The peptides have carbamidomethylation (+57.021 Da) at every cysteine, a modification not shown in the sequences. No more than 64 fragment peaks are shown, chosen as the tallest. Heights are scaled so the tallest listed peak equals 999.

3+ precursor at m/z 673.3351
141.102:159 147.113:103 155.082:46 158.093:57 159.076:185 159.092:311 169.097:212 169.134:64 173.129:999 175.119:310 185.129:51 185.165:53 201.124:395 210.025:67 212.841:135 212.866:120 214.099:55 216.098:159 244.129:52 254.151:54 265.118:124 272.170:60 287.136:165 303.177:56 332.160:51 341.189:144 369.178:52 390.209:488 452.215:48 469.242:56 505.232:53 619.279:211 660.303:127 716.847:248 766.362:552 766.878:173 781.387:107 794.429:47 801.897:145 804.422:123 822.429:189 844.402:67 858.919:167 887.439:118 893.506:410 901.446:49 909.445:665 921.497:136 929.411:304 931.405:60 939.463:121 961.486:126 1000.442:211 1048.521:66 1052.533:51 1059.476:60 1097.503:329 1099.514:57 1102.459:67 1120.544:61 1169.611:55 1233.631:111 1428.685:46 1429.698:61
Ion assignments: no assignments
Top candidate: no reliable match

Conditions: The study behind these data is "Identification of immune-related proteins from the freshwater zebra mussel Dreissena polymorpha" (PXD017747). The sample under study is from Dreissena polymorpha. Proteins were cut into peptides with trypsin. Measured on Q Exactive HF.